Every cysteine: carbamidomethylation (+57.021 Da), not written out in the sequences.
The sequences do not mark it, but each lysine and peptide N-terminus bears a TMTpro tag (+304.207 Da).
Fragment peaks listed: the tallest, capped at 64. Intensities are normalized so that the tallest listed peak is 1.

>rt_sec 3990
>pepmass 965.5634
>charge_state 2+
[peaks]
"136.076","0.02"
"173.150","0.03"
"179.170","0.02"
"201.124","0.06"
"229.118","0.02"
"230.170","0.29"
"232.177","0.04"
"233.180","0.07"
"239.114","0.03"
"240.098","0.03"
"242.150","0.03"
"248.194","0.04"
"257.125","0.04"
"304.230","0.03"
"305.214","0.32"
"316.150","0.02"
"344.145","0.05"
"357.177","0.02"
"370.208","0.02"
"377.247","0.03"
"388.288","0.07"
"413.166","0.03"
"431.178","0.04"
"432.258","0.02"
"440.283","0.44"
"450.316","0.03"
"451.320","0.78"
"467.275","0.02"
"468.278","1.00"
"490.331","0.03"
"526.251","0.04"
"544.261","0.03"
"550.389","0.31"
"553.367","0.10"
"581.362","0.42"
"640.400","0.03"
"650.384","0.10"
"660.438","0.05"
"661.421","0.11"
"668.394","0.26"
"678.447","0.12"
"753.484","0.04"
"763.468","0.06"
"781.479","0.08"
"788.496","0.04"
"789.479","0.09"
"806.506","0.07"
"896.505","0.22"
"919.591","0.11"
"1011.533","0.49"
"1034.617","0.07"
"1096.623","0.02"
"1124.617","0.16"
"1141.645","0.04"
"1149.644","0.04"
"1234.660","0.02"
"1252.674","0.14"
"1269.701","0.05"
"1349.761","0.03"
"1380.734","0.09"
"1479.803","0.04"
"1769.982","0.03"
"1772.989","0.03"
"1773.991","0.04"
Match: YISLDDLQQVK
Conf.: 99%
Calculated monoisotopic mass: 1929.1068 Da
Intensity explained: 85%
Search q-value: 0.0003
Protein's organism: Rattus norvegicus
Order not shown by the fragments: none
Interpreted peaks: y1 = 451.32, y2 = 550.39, y3 = 678.45, y4 = 806.51, y5 = 919.59, y6 = 1034.62, y7 = 1149.64, y9 = 1349.76, b1 = 468.28, b2 = 581.36, b3 = 668.39, b4 = 781.48, b5 = 896.51, b6 = 1011.53, b7 = 1124.62, b8 = 1252.67, b9 = 1380.73, b10 = 1479.80, y3-H2O = 660.44, y3-NH3 = 661.42, y4-H2O = 788.50, y4-NH3 = 789.48, b3-H2O = 650.38, b4-H2O = 763.47, b8-H2O = 1234.66, a1 = 440.28, a2 = 553.37, a3 = 640.40, a4 = 753.48, a7 = 1096.62, IS internal = 201.12, LD internal = 229.12, LQ internal = 242.15, QQ internal = 257.13, SLD internal = 316.15, LDD internal = 344.15, DLQ internal = 357.18, LQQ internal = 370.21, SLDD internal = 431.18, immonium Y = 136.08, whole tag = 305.21

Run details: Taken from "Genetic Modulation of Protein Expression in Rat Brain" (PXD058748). Sample from Rattus norvegicus. Experimental condition: material: whole brain. Protein digestion was performed with trypsin. For these measurements the instrument was Orbitrap Fusion and fragmentation was done by HCD.